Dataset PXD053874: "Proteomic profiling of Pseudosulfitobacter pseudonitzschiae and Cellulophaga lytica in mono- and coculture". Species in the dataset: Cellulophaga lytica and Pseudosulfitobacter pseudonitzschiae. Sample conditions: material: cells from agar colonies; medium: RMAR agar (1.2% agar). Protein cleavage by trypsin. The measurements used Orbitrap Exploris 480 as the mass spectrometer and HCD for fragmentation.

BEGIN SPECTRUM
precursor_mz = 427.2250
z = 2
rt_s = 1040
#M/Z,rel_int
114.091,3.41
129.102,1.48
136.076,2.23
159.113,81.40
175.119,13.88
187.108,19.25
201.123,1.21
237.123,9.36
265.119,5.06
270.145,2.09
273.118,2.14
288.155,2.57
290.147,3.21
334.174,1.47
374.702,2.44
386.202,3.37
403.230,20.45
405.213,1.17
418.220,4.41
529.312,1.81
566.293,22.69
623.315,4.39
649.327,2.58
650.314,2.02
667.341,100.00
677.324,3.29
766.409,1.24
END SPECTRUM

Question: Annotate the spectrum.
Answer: 175.119 [y1 +R]; 290.147 [y2 +D]; 403.230 [y3 +L]; 566.293 [y4 +Y]; 667.341 [y5 +T]; 334.174 [y5 2+]; 766.409 [y6 +V]; 187.108 [b2 +SV]; 288.155 [b3 +T]; 273.118 [y2-NH3]; 386.202 [y3-NH3]; 649.327 [y5-H2O]; 650.314 [y5-NH3]; 374.702 [y6-H2O 2+]; 270.145 [b3-H2O]; 159.113 [a2]; 418.220 [precursor-H2O 2+]; 201.123 [int. VT]; 237.123 [int. TY-CO]; 265.119 [int. TY]; 136.076 [immonium Y]

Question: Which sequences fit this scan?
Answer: SVTYLDR - 0.99

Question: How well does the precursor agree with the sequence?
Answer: Calculation gives m/z 427.2243, hence an error of +1.5 ppm.